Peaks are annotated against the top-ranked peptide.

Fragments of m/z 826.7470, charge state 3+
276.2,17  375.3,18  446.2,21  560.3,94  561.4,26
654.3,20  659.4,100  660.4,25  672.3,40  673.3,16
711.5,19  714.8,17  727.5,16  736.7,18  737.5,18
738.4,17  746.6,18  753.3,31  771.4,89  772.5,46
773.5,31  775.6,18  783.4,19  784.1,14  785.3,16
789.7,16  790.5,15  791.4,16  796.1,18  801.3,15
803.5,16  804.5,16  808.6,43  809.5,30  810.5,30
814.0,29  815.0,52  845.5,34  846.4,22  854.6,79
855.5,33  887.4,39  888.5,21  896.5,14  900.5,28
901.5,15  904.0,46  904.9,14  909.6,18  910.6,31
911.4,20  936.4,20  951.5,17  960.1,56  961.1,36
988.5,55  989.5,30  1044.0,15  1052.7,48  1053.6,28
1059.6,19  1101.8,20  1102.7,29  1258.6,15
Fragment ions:
y2	276.2
y3	375.3
y4	446.2
y5	560.3
y5 M+1	561.4
b7-H2O	654.3
y6	659.4
y6 M+1	660.4
b7	672.3
b7 M+1	673.3
y14++	746.6
b8	771.4
y7	772.5
y15++	789.7
y16++	854.6
y8	887.4
y8 M+1	888.5
b9	900.5
b9 M+1	901.5
y17++	904.0
b18++	910.6
b19++	960.1
y9	988.5
y9 M+1	989.5
b21++	1052.7
b13	1258.6
Best candidate: VDTGSVLVESAGE(me)TMTDIVNAVTR
Probability: 0.75
Alternatives: VDTGSVLVE(me)SAGETMTDIVNAVTR (0.10)
Same sequence; the site is what is uncertain.
Neutral mass: 2477.219 Da

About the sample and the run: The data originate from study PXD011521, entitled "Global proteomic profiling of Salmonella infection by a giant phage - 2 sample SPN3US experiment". Protease for the digest: trypsin. These spectra were measured on LTQ Orbitrap Velos. MS2 resolution: low (0.5 m/z tolerance).